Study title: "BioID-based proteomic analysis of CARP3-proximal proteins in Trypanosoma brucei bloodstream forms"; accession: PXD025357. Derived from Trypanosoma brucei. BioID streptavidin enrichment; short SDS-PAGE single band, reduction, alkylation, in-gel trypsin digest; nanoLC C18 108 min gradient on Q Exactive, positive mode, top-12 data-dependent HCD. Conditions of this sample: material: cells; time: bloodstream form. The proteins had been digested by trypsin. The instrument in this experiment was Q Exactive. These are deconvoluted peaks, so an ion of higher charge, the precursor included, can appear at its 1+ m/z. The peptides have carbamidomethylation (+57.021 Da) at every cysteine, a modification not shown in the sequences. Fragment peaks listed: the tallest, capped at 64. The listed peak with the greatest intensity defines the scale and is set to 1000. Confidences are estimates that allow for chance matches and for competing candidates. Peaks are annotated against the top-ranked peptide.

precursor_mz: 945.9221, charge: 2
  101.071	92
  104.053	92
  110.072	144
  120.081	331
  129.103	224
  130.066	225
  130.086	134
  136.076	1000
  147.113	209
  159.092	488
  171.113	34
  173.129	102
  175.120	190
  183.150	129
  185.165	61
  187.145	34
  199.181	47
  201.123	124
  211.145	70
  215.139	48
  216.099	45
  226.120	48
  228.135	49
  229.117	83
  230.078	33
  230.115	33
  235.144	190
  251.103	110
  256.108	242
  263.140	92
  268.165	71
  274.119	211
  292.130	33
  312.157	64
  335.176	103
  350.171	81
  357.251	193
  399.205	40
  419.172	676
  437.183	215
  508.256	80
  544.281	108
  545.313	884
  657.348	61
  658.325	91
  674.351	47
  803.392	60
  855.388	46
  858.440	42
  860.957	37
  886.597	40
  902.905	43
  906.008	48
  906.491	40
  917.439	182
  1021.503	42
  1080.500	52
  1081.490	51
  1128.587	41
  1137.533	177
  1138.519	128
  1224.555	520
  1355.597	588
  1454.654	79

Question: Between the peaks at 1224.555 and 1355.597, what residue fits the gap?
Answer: The gap comes to 131.042. The residue that fits is methionine (M), residue mass 131.040.

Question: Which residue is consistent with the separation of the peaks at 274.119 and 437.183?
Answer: Between the peaks lies a gap of 163.064, matching tyrosine (Y), for which the residue mass is 163.063.

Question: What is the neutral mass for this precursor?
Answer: 1889.830 Da, calculated as (m/z − 1.00728) × 2.

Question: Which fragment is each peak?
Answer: 104.053 [immonium M], 129.103 [y1-H2O], 130.086 [y1-NH3], 136.076 [immonium Y], 147.113 [y1], 159.092 [immonium W], 171.113 [int. LG], 183.150 [int. PL-CO], 211.145 [int. PL], 235.144 [int. YV-CO], 251.103 [int. SY], 256.108 [b2-H2O], 263.140 [int. YV], 268.165 [int. PLG], 274.119 [b2], 335.176 [y3], 350.171 [int. SYV], 399.205 [int. PLGM], 419.172 [b3-H2O], 437.183 [b3], 545.313 [y5], 674.351 [y6], 803.392 [y7], 917.439 [y8], 1080.500 [y9], 1137.533 [y10], 1224.555 [y11], 1355.597 [y12], 1454.654 [y13]

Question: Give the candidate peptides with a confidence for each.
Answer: WSYVMSGYNEEPLGMK
How sure: very high

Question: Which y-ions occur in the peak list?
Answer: y1, y3, y5, y6, y7, y8, y9, y10, y11, y12 and y13.

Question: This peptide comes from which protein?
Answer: Retrotransposon hot spot (RHS) protein, putative (3B10.235, Q584M5), residues 212 to 227; number of other genes with the same peptide: 1.

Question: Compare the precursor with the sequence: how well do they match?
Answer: The calculated value is m/z 945.9237, and the resulting error is -1.7 ppm.